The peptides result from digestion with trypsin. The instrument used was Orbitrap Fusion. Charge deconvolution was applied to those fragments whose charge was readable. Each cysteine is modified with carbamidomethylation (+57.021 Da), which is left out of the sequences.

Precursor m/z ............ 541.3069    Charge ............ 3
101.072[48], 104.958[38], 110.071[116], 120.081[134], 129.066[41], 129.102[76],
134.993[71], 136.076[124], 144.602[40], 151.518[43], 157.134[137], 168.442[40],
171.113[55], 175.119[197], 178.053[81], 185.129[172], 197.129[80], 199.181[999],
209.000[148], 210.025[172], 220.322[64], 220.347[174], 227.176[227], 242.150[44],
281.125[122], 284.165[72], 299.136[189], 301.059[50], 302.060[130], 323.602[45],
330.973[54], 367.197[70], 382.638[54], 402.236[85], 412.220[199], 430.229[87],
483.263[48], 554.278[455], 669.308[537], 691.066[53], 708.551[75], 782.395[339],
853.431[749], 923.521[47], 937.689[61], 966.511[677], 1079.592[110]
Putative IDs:
* LLGASTIIAIDGNAHR, probability 99%
Modifications: none
Monoisotopic mass: 1620.8948 Da
Error: +2.5 ppm
Explained intensity: 64%
Bonds covered: 8 of 15
Order taken from the database: G3-T6, G12-H15
Ion assignments: 199.18 a(2), 853.43 y(8), 966.51 y(9), 669.31 y(6), 554.28 y(5), 782.40 y(7), 227.18 b(2), 175.12 y(1), 185.13 IA internal, 157.13 IA-CO internal, 110.07 Imm-H, 1079.59 y(10), 171.11 LG internal, 101.07 GA-CO internal, 242.15 LGA internal, 129.07 GA internal